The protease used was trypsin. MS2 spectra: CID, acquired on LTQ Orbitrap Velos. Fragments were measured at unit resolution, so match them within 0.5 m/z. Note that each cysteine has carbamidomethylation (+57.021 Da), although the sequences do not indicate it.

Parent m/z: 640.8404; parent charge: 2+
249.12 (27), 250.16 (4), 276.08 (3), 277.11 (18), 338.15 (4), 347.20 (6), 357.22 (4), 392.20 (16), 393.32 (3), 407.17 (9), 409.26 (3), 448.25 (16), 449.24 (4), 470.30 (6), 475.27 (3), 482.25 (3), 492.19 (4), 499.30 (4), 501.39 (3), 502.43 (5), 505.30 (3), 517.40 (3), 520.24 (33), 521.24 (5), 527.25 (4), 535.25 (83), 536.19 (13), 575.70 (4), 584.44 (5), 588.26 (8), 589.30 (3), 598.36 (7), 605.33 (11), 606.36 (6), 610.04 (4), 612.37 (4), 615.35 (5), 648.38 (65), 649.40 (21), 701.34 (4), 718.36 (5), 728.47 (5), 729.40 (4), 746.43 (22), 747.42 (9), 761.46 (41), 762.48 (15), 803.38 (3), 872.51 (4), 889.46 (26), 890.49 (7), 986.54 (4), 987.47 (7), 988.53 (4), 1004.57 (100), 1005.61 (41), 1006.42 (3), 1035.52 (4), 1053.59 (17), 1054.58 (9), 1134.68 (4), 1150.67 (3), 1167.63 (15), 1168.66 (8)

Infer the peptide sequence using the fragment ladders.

The precursor ion (m/z 640.8404, charge 2+) has a neutral mass of 1279.666 Da.

y ladder, read from the C-terminal end, beginning with water plus a proton (19.018):
y2 276.08: +257.06 = a gap that may be A + W, or C(+57.02) + P, or E + K/Q, or R + T (this step gives no order)
y3 347.20: +71.12 = A
y4 448.25: +101.05 = T
y5 535.25: +87.00 = S
y6 648.38: +113.13 = L/I
y7 761.46: +113.08 = L/I
y8 889.46: +128.00 = K/Q
y9 1004.57: +115.11 = D
y10 1167.63: +163.06 = Y
Step from the last y ion to MH+: 113.04 = L/I

b ladder, read from the N-terminal end, beginning with a proton (1.007):
b2 277.11: +276.10 = a gap that may be E + F, or E + M(+15.99), or L/I + Y (this step gives no order)
b3 392.20: +115.09 = D
b4 520.24: +128.04 = K/Q
b6 746.43: +226.19 = a gap that may be E + P, or L/I + L/I (this step gives no order)
b(n) 1134.68: +388.25 = a gap, not read here
Delta mass, final b ion to full peptide (MH+ minus water): 127.98 = K/Q

Given the precursor mass, the b ion at 1134.68 and the y ion at 276.08 break bonds that are 129.08 apart: E

The peptide in the match is IYDQIISTAEK, at 1279.666 Da by calculation. Telling L from I or K from Q takes more than these masses.

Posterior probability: 99%
Peaks accounted for: 249.12: a2, 276.08: y2, 277.11: b2, 347.20: y3, 392.20: b3, 393.32: b3 M+1, 448.25: y4, 449.24: y4 M+1, 492.19: a4, 520.24: b4, 521.24: b4 M+1, 535.25: y5, 536.19: y5 M+1, 584.44: y10(2+), 605.33: a5, 615.35: b5-H2O, 648.38: y6, 649.40: y6 M+1, 728.47: b6-H2O, 746.43: b6, 747.42: b6 M+1, 761.46: y7, 762.48: y7 M+1, 872.51: y8-NH3, 889.46: y8, 890.49: y8 M+1, 986.54: y9-H2O, 1004.57: y9, 1134.68: b10, 1150.67: y10-NH3, 1167.63: y10, 1168.66: y10 M+1